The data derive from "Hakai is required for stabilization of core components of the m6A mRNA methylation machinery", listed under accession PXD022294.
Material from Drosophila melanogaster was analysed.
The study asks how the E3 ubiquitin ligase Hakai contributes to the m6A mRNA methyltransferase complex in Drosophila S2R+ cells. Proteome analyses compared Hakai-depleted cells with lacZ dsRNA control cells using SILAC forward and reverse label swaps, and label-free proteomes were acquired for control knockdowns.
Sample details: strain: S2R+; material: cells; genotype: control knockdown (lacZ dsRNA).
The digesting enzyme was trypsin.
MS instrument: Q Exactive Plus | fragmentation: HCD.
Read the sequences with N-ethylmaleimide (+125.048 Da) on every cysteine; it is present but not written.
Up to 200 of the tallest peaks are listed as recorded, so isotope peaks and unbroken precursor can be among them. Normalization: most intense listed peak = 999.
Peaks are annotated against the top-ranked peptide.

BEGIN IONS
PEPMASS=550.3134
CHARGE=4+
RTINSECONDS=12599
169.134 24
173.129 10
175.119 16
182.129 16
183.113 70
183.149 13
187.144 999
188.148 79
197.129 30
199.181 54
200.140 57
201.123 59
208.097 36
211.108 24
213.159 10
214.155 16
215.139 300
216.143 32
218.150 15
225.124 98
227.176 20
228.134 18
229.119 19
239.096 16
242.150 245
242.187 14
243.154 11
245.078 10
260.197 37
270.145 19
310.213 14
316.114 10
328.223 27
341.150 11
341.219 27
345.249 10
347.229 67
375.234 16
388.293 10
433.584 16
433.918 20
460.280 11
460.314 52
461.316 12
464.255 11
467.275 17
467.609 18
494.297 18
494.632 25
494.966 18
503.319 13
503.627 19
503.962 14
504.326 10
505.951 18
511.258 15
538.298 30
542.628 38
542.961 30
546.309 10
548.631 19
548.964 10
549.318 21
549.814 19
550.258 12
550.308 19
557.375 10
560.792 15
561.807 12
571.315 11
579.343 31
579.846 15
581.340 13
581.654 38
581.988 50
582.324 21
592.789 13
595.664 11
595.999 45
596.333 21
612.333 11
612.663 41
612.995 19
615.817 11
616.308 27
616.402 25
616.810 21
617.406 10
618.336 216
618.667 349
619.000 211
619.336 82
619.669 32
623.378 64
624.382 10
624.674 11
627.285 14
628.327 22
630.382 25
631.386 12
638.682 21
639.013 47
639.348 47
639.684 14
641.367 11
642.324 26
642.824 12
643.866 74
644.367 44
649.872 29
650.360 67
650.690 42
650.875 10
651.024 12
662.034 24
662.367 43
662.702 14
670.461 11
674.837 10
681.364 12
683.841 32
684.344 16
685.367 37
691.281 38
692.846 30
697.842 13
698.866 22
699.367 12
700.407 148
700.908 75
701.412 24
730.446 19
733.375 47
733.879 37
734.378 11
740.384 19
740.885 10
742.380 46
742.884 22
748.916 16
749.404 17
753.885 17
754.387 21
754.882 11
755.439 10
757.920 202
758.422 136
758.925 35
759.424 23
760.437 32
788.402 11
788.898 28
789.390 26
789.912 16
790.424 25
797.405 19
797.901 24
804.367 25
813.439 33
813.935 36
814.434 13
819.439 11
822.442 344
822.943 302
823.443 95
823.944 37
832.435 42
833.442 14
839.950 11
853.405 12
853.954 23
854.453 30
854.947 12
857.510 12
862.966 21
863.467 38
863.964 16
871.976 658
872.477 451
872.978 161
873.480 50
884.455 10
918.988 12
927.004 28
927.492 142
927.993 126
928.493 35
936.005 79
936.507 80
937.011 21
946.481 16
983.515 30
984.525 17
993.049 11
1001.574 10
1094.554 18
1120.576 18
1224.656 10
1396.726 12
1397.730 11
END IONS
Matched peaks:
173.13  internal LS-CO
183.11  internal LS-H2O
187.14  a2
188.15  a2 isotope
197.13  b2-H2O
199.18  internal LL-CO
200.14  internal QV-CO
201.12  internal LS
211.11  internal VE-H2O
214.16  internal LQ-CO
215.14  b2
216.14  b2 isotope
227.18  internal LL
228.13  internal QV
229.12  internal VE
242.15  internal LQ
242.19  y2-H2O
243.15  internal LQ isotope
245.08  internal ED
260.20  y2
310.21  b3-H2O
328.22  b3
341.22  internal LQV
347.23  y3
460.31  y4
461.32  y4 isotope
467.28  y11^3
467.61  y11^3 isotope
548.63  y13^3
548.96  y13^3 isotope
550.31  p^4
579.34  y9^2
579.85  y9^2 isotope
581.65  y14^3
581.99  y14^3 isotope
582.32  y14^3 2nd isotope
623.38  y5
624.38  y5 isotope
643.87  y10^2
644.37  y10^2 isotope
662.03  y16^3
662.37  y16^3 isotope
662.70  y16^3 2nd isotope
700.41  y11^2
700.91  y11^2 isotope
701.41  y11^2 2nd isotope
748.92  y12-H2O^2
749.40  y12-NH3^2
757.92  y12^2
758.42  y12^2 isotope
758.93  y12^2 2nd isotope
759.42  y12^2 3rd isotope
760.44  y6
813.44  y13-H2O^2
813.94  y13-H2O^2 isotope
814.43  y13-H2O^2 2nd isotope
822.44  y13^2
822.94  y13^2 isotope
823.44  y13^2 2nd isotope
823.94  y13^2 3rd isotope
862.97  y14-H2O^2
863.47  y14-NH3^2
863.96  y14-NH3^2 isotope
871.98  y14^2
872.48  y14^2 isotope
872.98  y14^2 2nd isotope
873.48  y14^2 3rd isotope
927.00  y15-H2O^2
927.49  y15-NH3^2
927.99  y15-NH3^2 isotope
928.49  y15-NH3^2 2nd isotope
936.01  y15^2
936.51  y15^2 isotope
937.01  y15^2 2nd isotope
1001.57  y8
Peptide call: TLLQVEDIERLQHYLSLK 90%
PTMs: none
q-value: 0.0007
Neutral mass: 2197.224 Da
Order not fixed by the main ion series: T1-L2, L11-Q12, L17-K18